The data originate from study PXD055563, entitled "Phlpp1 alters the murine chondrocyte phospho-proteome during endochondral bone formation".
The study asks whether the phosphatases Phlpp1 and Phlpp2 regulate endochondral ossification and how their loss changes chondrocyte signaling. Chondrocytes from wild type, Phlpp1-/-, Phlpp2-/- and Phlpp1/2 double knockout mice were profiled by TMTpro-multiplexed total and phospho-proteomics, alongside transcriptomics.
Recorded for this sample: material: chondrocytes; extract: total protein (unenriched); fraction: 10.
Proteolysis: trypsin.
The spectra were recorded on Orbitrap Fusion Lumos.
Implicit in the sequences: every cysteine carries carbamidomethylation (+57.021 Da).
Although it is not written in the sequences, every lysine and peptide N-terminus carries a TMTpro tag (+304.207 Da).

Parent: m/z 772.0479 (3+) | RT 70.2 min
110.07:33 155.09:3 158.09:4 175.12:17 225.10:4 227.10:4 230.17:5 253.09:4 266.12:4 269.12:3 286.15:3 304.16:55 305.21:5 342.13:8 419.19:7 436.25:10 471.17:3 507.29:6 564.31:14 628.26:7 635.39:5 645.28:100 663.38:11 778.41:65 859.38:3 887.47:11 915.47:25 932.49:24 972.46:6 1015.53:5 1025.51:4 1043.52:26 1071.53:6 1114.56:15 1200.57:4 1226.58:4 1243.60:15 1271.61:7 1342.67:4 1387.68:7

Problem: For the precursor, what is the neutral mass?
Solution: A neutral mass of 2313.122 Da follows from (m/z − 1.00728) × 3.

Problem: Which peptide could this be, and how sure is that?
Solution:
  MAGVDHQAEVIVDPEDER: almost certain

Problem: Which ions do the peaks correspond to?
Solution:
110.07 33 Imm-H
155.09 3 none
158.09 4 y1-NH3
175.12 17 y1
225.10 4 int DH-CO
227.10 4 int PE
230.17 5 none
253.09 4 int DH
266.12 4 int HQ
269.12 3 none
286.15 3 y2-H2O
304.16 55 y2
305.21 5 tag ion
342.13 8 int DPE
419.19 7 y3
436.25 10 b1
471.17 3 int PEDE
507.29 6 b2
564.31 14 b3
628.26 7 y5-NH3
635.39 5 a4
645.28 100 y5
663.38 11 b4
778.41 65 b5
859.38 3 y7
887.47 11 a6
915.47 25 b6
932.49 24 none
972.46 6 y8
1015.53 5 a7
1025.51 4 b7-H2O
1043.52 26 b7
1071.53 6 y9
1114.56 15 b8
1200.57 4 y10
1226.58 4 b9-NH3
1243.60 15 b9
1271.61 7 y11
1342.67 4 b10
1387.68 7 none

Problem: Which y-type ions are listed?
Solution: y1, y2, y3, y5, y7, y8, y9, y10 and y11.

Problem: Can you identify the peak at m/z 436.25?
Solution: The signal at m/z 436.25 corresponds to b1, namely the first residue (M), charge 1+.

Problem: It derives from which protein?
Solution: Bystin (Bysl, O54825), residues 113 to 130.